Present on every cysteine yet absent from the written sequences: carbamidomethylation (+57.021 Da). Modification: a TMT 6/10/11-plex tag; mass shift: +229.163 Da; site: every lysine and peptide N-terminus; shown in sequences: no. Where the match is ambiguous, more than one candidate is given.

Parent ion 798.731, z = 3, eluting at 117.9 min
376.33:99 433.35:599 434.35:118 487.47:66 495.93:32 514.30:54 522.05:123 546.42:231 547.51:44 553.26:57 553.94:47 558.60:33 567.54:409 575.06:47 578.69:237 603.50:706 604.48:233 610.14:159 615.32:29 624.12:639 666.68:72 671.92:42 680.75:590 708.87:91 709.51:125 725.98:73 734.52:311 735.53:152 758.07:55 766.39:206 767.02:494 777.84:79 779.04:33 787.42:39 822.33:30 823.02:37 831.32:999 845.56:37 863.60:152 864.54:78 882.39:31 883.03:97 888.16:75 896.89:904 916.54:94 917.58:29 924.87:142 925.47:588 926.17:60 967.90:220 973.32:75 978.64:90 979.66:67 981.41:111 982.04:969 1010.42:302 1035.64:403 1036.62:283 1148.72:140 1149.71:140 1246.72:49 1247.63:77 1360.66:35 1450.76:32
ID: FHCQNGCILGDEMGLGK (confident, 99%)
Modifications: only the fixed ones
Molecular formula: C96[13C]8H166N26[15N]2O30S3
Calculated mass: 2393.1696 Da
Intensity explained: 67%
Bond coverage: 13 of 16
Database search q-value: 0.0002
Protein match: Chromodomain-helicase-DNA-binding protein 1-like (CHD1L, Q86WJ1)
Location: 61-77
Precursor neutral mass: 2393.171 Da
Peaks accounted for: 376.33 (y1+), 433.35 (y2+), 434.35 (y2+ 13C), 487.47 (b6++), 514.30 (b2+), 546.42 (y3+), 547.51 (y3+ 13C), 567.54 (b7++), 575.06 (y9++), 603.50 (y4+), 604.48 (y4+ 13C), 624.12 (b8++), 680.75 (b9++), 708.87 (b10++), 734.52 (y5+), 735.53 (y5+ 13C), 766.39 (b11++), 831.32 (b12++), 845.56 (y6-H2O+), 863.60 (y6+), 864.54 (y6+ 13C), 896.89 (b13++), 916.54 (b5+), 917.58 (b5+ 13C), 924.87 (b14++), 978.64 (y7+), 979.66 (y7+ 13C), 981.41 (b15++), 1010.42 (b16++), 1035.64 (y8+), 1036.62 (y8+ 13C), 1148.72 (y9+), 1246.72 (b8+)

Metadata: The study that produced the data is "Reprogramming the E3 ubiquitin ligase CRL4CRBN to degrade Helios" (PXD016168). Source organism: Homo sapiens. The proteins were cleaved with trypsin. Spectra from Orbitrap Fusion Lumos, fragmentation method CID. Fragment masses are of low resolution, good to about 0.5 m/z.